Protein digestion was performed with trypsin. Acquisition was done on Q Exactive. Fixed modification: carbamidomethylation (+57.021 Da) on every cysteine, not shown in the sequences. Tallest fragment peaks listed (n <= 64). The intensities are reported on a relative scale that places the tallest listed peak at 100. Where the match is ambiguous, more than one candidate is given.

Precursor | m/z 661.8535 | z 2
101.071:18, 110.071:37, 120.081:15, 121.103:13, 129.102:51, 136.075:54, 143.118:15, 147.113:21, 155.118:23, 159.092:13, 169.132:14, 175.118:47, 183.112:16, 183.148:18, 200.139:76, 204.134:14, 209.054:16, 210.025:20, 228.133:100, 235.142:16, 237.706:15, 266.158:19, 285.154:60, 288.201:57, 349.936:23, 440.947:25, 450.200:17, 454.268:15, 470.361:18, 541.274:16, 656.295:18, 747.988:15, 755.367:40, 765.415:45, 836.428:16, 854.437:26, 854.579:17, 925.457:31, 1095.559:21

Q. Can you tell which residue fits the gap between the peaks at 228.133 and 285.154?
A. Spacing 57.021 -> glycine (G), residue mass 57.021.

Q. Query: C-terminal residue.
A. K (lysine).

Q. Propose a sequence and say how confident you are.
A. NLGLAVVDEQHK
ID confidence: 0.99

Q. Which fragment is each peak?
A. imm(Q) 101.071; imm(H) 110.071; y1-18 129.102; y1 147.113; a2 200.139; b2 228.133; y2-18 266.158; b3 285.154; y4 541.274; y5 656.295; y6 755.367; b8-17 765.415; y7-18 836.428; y7 854.437; y8 925.457; y10 1095.559

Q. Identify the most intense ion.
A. mz=228.133; ion=b2; description=the first 2 residues (NL), charge 1+

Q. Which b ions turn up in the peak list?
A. b2 and b3.

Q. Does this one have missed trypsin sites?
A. No site was missed.

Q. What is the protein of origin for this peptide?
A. ATP-dependent DNA helicase RecG (recG, A0A0K2G9Y6), residues 515 to 526.